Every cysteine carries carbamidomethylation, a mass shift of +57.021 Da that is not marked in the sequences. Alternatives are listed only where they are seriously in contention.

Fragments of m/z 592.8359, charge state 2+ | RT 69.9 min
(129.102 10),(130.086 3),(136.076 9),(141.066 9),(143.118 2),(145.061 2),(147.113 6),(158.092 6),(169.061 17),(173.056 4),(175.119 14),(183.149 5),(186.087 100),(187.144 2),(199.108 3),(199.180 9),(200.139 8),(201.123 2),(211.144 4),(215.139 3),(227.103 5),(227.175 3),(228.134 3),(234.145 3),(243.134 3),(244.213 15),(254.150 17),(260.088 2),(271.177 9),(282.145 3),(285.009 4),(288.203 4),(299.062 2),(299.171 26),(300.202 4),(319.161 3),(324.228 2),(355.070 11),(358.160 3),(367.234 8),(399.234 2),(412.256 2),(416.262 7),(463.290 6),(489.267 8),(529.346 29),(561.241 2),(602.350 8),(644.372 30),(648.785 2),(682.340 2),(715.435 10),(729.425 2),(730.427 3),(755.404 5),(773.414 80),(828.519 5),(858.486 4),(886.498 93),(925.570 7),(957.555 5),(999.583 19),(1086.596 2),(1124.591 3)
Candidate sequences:
* ANILEDIQIR 99%
From protein: Mitogen-activated protein kinase (EHI_073650, A0A8U0WPV9) | Location: 115-124 | Taxon: Entamoeba histolytica | Order taken from the database: A1-N2
Peak assignments:
(129.102 10) (unknown),(130.086 3) (unknown),(136.076 9) (unknown),(141.066 9) (unknown),(143.118 2) (unknown),(145.061 2) (unknown),(147.113 6) (unknown),(158.092 6) (a2),(169.061 17) (b2-NH3),(173.056 4) (unknown),(175.119 14) (y1),(183.149 5) (unknown),(186.087 100) (b2),(187.144 2) (unknown),(199.108 3) (unknown),(199.180 9) (int(IL-CO)),(200.139 8) (int(NI-CO)),(201.123 2) (unknown),(211.144 4) (unknown),(215.139 3) (int(LE-CO)),(227.103 5) (unknown),(227.175 3) (int(IL)),(228.134 3) (int(NI)),(234.145 3) (unknown),(243.134 3) (int(LE)),(244.213 15) (unknown),(254.150 17) (unknown),(260.088 2) (unknown),(271.177 9) (a3),(282.145 3) (b3-NH3),(285.009 4) (unknown),(288.203 4) (y2),(299.062 2) (unknown),(299.171 26) (b3),(300.202 4) (unknown),(319.161 3) (unknown),(324.228 2) (unknown),(355.070 11) (unknown),(358.160 3) (int(LED)),(367.234 8) (unknown),(399.234 2) (y3-NH3),(412.256 2) (b4),(416.262 7) (y3),(463.290 6) (unknown),(489.267 8) (unknown),(529.346 29) (y4),(561.241 2) (unknown),(602.350 8) (unknown),(644.372 30) (y5),(648.785 2) (unknown),(682.340 2) (unknown),(715.435 10) (unknown),(729.425 2) (unknown),(730.427 3) (unknown),(755.404 5) (y6-H2O),(773.414 80) (y6),(828.519 5) (unknown),(858.486 4) (unknown),(886.498 93) (y7),(925.570 7) (unknown),(957.555 5) (unknown),(999.583 19) (y8),(1086.596 2) (unknown),(1124.591 3) (unknown)

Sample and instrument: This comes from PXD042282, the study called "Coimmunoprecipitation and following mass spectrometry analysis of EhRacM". The sample originates from Entamoeba histolytica HM-1:IMSS. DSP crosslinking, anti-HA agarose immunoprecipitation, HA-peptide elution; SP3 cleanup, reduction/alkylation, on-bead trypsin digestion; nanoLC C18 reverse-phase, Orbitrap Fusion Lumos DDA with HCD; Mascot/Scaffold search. Sample details: strain: HM-1:IMSS; material: trophozoites; genotype: empty vector (pEhEx-HA mock); treatment: DSP crosslinking; medium: BIS medium; extract: anti-HA co-immunoprecipitation eluate. The protein sample was treated with trypsin for digestion. Instrument: Orbitrap Fusion Lumos.